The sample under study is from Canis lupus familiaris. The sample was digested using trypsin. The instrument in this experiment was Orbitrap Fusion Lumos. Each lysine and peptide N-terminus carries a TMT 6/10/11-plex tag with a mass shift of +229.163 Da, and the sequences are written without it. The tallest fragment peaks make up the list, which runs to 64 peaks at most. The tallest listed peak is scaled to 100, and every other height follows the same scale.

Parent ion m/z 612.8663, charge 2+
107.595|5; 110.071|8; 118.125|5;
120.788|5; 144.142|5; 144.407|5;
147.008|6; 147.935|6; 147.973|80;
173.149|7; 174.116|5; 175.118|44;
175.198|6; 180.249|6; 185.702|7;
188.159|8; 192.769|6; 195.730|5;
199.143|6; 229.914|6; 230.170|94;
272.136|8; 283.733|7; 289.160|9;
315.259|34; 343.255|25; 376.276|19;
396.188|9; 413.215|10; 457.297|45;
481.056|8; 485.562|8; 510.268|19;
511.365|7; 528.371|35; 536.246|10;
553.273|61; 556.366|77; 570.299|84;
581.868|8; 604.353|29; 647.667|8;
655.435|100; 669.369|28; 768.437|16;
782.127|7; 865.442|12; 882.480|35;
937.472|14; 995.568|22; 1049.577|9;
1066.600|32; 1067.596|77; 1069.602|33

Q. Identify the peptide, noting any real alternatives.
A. LNVVPPSNR
P(correct): 99%

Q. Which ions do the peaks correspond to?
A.
  175.118 y1
  199.143 int(VV)
  230.170 intact tag
  272.136 y2-NH3
  289.160 y2
  315.259 a1
  343.255 b1
  396.188 int(PPSN)
  457.297 b2
  528.371 a3
  553.273 y5-NH3
  556.366 b3
  570.299 y5
  604.353 precursor-NH3(2+)
  655.435 b4
  669.369 y6
  768.437 y7
  882.480 y8

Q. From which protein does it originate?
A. Coxsackie-adenovirus-receptor homolog (Q9TU80), residues 227 to 235 (not unique: other genes encoding it, 1).

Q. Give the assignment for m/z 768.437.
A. mz=768.437; ion=y7; description=the last 7 residues (VVPPSNR), charge 1+